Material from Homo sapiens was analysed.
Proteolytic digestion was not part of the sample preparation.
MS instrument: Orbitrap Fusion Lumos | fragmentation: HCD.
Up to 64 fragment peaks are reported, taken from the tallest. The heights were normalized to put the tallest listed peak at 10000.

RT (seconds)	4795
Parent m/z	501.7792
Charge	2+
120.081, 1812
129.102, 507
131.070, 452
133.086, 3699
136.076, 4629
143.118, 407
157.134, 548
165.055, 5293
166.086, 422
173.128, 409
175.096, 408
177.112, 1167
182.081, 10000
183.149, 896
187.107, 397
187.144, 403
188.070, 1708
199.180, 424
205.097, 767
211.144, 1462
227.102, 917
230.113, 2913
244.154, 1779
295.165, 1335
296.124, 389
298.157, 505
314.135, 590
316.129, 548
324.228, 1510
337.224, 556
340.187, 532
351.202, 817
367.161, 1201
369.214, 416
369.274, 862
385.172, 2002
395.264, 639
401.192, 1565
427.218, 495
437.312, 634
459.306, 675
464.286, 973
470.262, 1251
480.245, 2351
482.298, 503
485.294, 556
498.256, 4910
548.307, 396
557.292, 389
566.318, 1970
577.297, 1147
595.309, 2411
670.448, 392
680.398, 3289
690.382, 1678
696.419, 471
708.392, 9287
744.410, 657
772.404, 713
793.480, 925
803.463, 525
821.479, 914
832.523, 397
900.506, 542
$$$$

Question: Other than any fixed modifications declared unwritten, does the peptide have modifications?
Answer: No, none to report.

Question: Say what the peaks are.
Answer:
- immonium Y, 136.076
- y1, 182.081
- a2, 183.149
- b2, 211.144
- internal-PE, 227.102
- y2, 295.165
- internal-PES-H2O, 296.124
- internal-PES, 314.135
- internal-PLI, 324.228
- b3, 340.187
- internal-SAPL, 369.214
- internal-PESA, 385.172
- internal-APLI, 395.264
- b4, 427.218
- a5, 470.262
- b5-H2O, 480.245
- b5, 498.256
- b6-H2O, 577.297
- b6, 595.309
- a7, 680.398
- b7-H2O, 690.382
- b7, 708.392
- a8, 793.480
- b8-H2O, 803.463
- b8, 821.479

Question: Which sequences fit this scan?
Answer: LPESAPLIY 0.95

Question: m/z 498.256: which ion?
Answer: The peak at m/z 498.256 is b5: the first 5 residues (LPESA), charge 1+.